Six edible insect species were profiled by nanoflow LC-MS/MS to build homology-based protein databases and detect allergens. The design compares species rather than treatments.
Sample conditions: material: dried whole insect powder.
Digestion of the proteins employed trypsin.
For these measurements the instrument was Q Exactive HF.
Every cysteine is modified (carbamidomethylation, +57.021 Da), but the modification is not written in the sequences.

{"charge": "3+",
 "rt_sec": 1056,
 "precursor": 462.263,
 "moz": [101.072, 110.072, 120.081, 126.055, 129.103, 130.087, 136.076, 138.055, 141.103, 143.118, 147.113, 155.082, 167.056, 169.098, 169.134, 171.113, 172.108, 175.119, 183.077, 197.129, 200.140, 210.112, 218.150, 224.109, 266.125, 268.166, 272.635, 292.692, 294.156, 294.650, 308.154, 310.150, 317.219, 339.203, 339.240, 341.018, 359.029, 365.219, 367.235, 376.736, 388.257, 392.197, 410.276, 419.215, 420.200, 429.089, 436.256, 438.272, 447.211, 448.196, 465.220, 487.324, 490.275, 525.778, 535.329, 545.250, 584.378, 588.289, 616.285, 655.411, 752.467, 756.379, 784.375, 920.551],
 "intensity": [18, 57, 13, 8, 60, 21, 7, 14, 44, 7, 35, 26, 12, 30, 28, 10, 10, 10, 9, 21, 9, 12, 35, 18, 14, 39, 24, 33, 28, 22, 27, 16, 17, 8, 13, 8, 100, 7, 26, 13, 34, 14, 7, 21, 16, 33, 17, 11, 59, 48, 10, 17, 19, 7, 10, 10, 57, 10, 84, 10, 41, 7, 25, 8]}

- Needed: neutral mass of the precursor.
  First m/z − 1.00728, then × 3: 1383.767 Da.

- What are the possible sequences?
  QAGAHPAPAPVAVAK (almost certain)

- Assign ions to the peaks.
  616.285 [b7-NH3], 129.103 [y1-H2O], 447.211 [b5-H2O], 584.378 [y6], 110.072 [imm. H], 448.196 [b5-NH3], 141.103 [int(PA-CO)], 752.467 [y8], 268.166 [int(APV)], 218.150 [y2], 147.113 [y1], 388.257 [y4], 292.692 [y6++], 169.098 [int(PA)], 169.134 [int(PV-CO)], 308.154 [b7-H2O++], 367.235 [int(PVAV)], 784.375 [b9-NH3], 272.635 [b6-H2O++], 130.087 [y1-NH3], 197.129 [int(PV)], 224.109 [b5-H2O++], 101.072 [a1], 317.219 [y3], 436.256 [int(PAPVA)], 487.324 [y5], 310.150 [b4-H2O], 392.197 [b9-H2O++], 266.125 [int(GAH)], 376.736 [y8++], 438.272 [int(PVAVA)], 545.250 [b6-NH3], 171.113 [int(VA)], 655.411 [y7], 172.108 [a2], 465.220 [b5], 200.140 [y2-H2O], 183.077 [b2-NH3], 920.551 [y10], 339.203 [int(APVA)], 525.778 [b12-H2O++], 143.118 [int(VA-CO)], 365.219 [int(PAPV)]

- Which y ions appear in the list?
  y1, y2, y3, y4, y5, y6, y7, y8 and y10.

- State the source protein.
  Cuticle protein 7 (P11733, Locusta migratoria), residues 93 to 107; it is shared, with other genes numbering 1.